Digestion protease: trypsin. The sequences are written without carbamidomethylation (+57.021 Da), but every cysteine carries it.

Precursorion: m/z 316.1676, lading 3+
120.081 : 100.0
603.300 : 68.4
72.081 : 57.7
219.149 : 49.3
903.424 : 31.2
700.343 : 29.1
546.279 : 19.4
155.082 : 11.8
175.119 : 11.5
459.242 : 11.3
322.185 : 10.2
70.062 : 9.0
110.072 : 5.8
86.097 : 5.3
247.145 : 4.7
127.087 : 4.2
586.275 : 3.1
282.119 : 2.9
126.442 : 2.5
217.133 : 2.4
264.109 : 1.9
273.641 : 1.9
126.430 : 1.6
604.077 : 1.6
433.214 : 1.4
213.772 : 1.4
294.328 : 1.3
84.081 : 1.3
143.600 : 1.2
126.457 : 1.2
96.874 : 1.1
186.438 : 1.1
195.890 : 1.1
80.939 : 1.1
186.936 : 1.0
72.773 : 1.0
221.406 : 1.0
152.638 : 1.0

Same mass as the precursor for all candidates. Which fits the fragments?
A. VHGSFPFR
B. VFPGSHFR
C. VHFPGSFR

Option B.

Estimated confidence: 99%
Labelled peaks: {"imm(F)": 120.08, "y(5)": 603.30, "imm(V)": 72.08, "a(2)": 219.15, "y(6)": 700.34, "y(4)": 546.28, "int(PG)": 155.08, "y(1)": 175.12, "y(3)": 459.24, "y(2)": 322.19, "imm(H)": 110.07, "b(2)": 247.15, "int(PG-28)": 127.09, "y(5)-17": 586.28, "int(GSH)": 282.12, "int(GSH-18)": 264.11, "y(4)^2": 273.64}